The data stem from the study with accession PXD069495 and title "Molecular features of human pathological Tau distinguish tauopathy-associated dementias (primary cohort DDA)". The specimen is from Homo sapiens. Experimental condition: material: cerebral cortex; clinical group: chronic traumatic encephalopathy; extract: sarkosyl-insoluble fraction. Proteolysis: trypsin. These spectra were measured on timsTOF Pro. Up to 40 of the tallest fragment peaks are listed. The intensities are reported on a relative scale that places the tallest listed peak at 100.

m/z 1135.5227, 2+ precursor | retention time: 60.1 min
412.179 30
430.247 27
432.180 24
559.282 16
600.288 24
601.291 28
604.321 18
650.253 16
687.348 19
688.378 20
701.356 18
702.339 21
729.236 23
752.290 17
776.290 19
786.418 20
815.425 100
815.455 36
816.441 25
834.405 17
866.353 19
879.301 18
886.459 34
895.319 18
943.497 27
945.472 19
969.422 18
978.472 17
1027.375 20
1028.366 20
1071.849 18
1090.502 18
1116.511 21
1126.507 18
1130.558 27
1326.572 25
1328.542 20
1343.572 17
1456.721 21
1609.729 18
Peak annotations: 604.321 -> y5, 815.425 -> y7 +PN, 886.459 -> y8 +A, 1027.375 -> b9, 701.356 -> y6-NH3, 1126.507 -> prec-H2O++
Ranked matches:
1. M[Oxidation]EEIC[Trioxidation]GGDKPFLAPNDLQTK	30%
2. none of these	70%